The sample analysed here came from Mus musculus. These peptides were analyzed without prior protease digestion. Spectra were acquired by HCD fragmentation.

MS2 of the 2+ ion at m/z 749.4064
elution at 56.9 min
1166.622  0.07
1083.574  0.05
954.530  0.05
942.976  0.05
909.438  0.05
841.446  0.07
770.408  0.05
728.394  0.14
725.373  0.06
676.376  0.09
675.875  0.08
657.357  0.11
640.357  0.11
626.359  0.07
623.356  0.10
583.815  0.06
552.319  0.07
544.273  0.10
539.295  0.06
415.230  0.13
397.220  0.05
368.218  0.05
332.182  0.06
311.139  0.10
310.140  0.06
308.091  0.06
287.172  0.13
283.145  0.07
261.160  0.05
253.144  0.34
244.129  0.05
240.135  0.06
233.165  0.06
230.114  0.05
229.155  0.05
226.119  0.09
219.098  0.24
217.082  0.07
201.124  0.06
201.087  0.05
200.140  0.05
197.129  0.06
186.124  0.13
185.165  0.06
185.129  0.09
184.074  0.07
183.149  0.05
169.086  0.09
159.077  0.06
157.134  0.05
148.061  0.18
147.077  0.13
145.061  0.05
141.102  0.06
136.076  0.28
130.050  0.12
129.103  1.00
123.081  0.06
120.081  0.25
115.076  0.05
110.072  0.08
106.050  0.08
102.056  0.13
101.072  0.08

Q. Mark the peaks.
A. 148.06 is y1, 219.10 is y2, 332.18 is y3, 770.41 is y6, 841.45 is y7, 954.53 is y8, 1083.57 is y9, 159.08 is b2, 287.17 is b3, 415.23 is b4, 544.27 is b5, 657.36 is b6, 728.39 is b7, 1166.62 is b10, 583.82 is b10++, 640.36 is b11++, 675.88 is b12++, 130.05 is y1-H2O, 201.09 is y2-H2O, 397.22 is b4-H2O, 552.32 is internal-KYFL, 101.07 is immonium Q, 102.06 is immonium E, 120.08 is immonium F, 136.08 is immonium Y, 676.38 is b12++ iso1

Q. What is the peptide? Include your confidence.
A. TGKQELAKYFLAE
Assignment confidence: very high